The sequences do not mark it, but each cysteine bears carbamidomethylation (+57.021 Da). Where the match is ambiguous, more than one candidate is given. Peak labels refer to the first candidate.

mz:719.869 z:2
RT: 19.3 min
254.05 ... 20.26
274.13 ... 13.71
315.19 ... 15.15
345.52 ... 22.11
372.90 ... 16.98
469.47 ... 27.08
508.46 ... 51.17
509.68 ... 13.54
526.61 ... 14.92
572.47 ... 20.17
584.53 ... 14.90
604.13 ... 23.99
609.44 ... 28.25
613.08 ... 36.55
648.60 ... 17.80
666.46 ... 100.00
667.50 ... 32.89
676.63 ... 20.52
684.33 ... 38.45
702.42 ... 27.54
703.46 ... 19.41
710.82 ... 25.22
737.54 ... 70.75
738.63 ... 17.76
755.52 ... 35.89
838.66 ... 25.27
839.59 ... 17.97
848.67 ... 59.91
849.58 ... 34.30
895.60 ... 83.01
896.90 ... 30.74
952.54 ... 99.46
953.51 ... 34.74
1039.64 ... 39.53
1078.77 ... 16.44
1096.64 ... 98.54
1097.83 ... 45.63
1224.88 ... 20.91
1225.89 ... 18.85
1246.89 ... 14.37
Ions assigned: 345.52 y3, 469.47 b6-18, 508.46 y4, 584.53 y13^2, 604.13 y14-18^2, 609.44 y5, 613.08 y14^2, 666.46 y6, 667.50 y6 M+1, 702.42 b9, 710.82 prec-18^2, 737.54 y7, 738.63 y7 M+1, 755.52 b10-18, 838.66 y8, 895.60 y9, 952.54 y10, 953.51 y10 M+1, 1039.64 y11, 1096.64 y12, 1097.83 y12 M+1, 1224.88 y14, 1225.89 y14 M+1
Rank 1: ITGAGSGGTAGTYAVR (near certain, 99%)
Molecular formula: C60H99N19O22
Calculated monoisotopic mass: 1437.7212 Da
Matched intensity: 72%
Bond coverage: 12 of 15
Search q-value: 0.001
Protein: Carbohydrate-binding/sugar hydrolysis domain-containing protein (SLIV_06340, A0ABM5QWX7)

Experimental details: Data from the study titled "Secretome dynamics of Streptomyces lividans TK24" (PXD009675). Species of origin: Streptomyces lividans TK24. The study follows how the secreted proteome of Streptomyces lividans TK24 changes with growth medium and growth phase. Cultures were grown in minimal medium, minimal medium with casamino acids, nutrient broth or phage medium. Culture supernatants were sampled in mid-log, late-log and stationary phase, with biological replicates. Conditions of this sample: strain: TK24; material: culture supernatant (secretome); medium: minimal medium; time: late-log exponential phase; method: in-solution digestion. Cleavage enzyme: trypsin. Fragmentation type: CID. MS2 resolution: low (0.5 m/z tolerance).